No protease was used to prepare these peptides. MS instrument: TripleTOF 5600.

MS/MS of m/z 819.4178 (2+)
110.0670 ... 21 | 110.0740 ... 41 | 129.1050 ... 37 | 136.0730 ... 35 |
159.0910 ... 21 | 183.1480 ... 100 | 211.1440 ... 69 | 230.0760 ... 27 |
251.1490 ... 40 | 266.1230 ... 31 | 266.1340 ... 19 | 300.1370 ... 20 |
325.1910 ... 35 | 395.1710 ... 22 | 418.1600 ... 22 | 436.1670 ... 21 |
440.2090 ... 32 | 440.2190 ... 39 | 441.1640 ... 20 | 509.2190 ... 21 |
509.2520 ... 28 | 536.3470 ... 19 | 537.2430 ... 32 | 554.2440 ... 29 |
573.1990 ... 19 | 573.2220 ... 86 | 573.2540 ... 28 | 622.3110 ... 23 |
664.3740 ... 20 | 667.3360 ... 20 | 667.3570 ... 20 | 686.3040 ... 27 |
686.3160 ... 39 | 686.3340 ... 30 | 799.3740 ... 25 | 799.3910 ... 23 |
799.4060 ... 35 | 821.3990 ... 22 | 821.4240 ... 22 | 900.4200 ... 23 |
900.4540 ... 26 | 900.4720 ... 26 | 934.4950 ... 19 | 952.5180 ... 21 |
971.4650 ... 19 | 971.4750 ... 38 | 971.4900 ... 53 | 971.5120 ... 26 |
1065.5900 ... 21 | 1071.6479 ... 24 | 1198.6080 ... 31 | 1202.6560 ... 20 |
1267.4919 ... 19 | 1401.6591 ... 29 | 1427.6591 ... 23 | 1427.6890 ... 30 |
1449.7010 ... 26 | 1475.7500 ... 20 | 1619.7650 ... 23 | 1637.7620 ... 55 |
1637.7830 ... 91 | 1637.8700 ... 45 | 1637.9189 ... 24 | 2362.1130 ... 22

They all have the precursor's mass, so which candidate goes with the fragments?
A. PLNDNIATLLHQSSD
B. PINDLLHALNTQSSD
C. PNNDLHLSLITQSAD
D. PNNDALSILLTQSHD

Pick A, PLNDNIATLLHQSSD.

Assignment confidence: very high, 99%
Fragment annotation: {"110.0740": "imm(H)", "183.1480": "a2", "211.1440": "b2", "325.1910": "b3", "418.1600": "y4-18", "436.1670": "y4", "440.2090": "b4", "573.2220": "y5", "667.3360": "b6", "686.3160": "y6", "799.3910": "y7", "821.4240": "b8-18", "900.4540": "y8", "934.4950": "b9-18", "952.5180": "b9", "971.4750": "y9", "1065.5900": "b10", "1198.6080": "y11", "1202.6560": "b11", "1427.6890": "y13"}